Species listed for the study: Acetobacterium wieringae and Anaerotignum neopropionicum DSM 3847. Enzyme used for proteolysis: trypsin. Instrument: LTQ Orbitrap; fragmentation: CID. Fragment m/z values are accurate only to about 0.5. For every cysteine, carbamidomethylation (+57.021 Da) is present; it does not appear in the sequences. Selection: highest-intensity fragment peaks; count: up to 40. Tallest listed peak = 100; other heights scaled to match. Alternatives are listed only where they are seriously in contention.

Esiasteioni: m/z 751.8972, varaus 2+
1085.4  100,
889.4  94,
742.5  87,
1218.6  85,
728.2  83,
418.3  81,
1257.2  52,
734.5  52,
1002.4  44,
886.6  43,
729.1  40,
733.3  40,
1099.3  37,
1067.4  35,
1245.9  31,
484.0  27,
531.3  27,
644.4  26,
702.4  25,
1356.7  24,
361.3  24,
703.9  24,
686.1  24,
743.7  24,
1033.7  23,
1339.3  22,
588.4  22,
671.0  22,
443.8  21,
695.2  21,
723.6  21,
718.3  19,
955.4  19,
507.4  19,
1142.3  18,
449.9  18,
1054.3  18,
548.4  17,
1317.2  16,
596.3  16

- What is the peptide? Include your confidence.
  ANVSEIMNIIGDVK (99%)

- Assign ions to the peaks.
  y3 at 361.3, y4 at 418.3, b5-NH3 at 484.0, y5 at 531.3, b6-H2O at 596.3, y6 at 644.4, precursor-H2O++ at 742.5, precursor-NH3++ at 743.7, y8 at 889.4, b9-NH3 at 955.4, y9 at 1002.4, b10 at 1085.4, y11 at 1218.6, b13 at 1356.7

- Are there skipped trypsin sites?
  Zero.